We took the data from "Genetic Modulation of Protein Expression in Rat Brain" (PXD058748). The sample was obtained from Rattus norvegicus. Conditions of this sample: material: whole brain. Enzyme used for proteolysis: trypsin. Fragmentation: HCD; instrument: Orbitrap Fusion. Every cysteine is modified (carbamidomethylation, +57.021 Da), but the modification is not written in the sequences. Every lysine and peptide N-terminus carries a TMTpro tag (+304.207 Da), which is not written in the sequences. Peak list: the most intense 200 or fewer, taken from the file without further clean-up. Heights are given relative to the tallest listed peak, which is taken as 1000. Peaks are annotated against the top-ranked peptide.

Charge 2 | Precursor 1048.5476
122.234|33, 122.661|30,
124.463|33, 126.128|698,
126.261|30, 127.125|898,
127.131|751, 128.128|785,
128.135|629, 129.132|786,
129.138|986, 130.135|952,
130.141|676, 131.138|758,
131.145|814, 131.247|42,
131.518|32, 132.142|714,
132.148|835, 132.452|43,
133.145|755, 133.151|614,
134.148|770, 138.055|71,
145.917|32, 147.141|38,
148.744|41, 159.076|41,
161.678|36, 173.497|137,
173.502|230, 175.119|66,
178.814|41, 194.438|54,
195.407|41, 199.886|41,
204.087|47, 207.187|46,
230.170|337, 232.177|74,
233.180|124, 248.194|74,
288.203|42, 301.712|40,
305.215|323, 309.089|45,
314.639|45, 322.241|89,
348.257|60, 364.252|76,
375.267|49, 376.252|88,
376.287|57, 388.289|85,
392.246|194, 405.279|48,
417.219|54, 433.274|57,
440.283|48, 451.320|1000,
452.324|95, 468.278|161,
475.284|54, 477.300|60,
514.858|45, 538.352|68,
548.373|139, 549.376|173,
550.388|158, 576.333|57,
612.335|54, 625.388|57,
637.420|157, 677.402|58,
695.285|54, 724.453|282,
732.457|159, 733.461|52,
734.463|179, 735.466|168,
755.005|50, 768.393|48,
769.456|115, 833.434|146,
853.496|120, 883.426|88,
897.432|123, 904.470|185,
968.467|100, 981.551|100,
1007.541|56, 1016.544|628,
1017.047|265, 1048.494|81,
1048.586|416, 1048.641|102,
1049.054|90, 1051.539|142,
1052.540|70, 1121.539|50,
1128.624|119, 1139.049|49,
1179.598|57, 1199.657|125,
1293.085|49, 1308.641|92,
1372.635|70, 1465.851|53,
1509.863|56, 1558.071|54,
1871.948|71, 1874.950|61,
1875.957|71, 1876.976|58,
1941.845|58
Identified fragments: [(451.320, "y1 +K"), (550.388, "y2 +V"), (637.420, "y3 +S"), (724.453, "y4 +S"), (853.496, "y5 +E"), (981.551, "y6 +Q"), (1128.624, "y7 +F"), (1199.657, "y8 +A"), (392.246, "b1 +S"), (768.393, "b4 +M(+15.99)TQ"), (897.432, "b5 +E"), (968.467, "b6 +A"), (1372.635, "b9 +FQE"), (475.284, "b2-CH4SO"), (576.333, "b3-CH4SO"), (833.434, "b5-CH4SO"), (904.470, "b6-CH4SO"), (1051.539, "b7-CH4SO"), (1179.598, "b8-CH4SO"), (1308.641, "b9-CH4SO"), (364.252, "a1"), (612.335, "a3"), (1016.544, "precursor-CH4SO++"), (305.215, "whole tag"), (126.128, "tag reporter"), (127.125, "tag reporter"), (127.131, "tag reporter"), (128.128, "tag reporter"), (128.135, "tag reporter"), (129.132, "tag reporter"), (129.138, "tag reporter"), (130.135, "tag reporter"), (130.141, "tag reporter"), (131.138, "tag reporter"), (131.145, "tag reporter"), (132.142, "tag reporter"), (132.148, "tag reporter"), (133.145, "tag reporter"), (133.151, "tag reporter"), (134.148, "tag reporter"), (452.324, "y1 M+1"), (1017.047, "precursor-CH4SO++ M+1"), (1052.540, "b7-CH4SO M+1")]
Top candidate: SM(+15.99)TQEAFQESSVK, confident
Formula: C77[13C]14H148N18[15N]4O31S; Precursor error: +2.6 ppm; Explained intensity: 75%; Bonds covered: 10 of 12; Source protein: Similar to SUN2 (Predicted), isoform CRA_a (Sun2, A6HST7); Organism: Rattus norvegicus; Neutral mass: 2095.081 Da